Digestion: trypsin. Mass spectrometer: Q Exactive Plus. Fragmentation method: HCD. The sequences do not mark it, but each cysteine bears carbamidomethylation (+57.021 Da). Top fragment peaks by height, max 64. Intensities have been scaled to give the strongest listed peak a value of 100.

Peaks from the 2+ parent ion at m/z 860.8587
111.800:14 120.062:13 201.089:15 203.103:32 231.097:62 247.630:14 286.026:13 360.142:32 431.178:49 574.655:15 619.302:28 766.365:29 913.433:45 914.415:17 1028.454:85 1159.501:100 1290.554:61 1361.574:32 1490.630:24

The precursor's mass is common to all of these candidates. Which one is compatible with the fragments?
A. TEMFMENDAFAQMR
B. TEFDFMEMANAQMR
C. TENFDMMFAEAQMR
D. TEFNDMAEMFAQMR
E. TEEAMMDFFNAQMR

E: TEEAMMDFFNAQMR. b and y ions matched to peaks: 2 for A, 3 for B, 2 for C, 2 for D and 11 for E.

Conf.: 99%
Interpreted peaks: {"619.30": "y5", "766.37": "y6", "913.43": "y7", "1028.45": "y8", "1159.50": "y9", "1290.55": "y10", "1361.57": "y11", "1490.63": "y12", "231.10": "b2", "360.14": "b3", "431.18": "b4", "203.10": "a2", "201.09": "internal-EA"}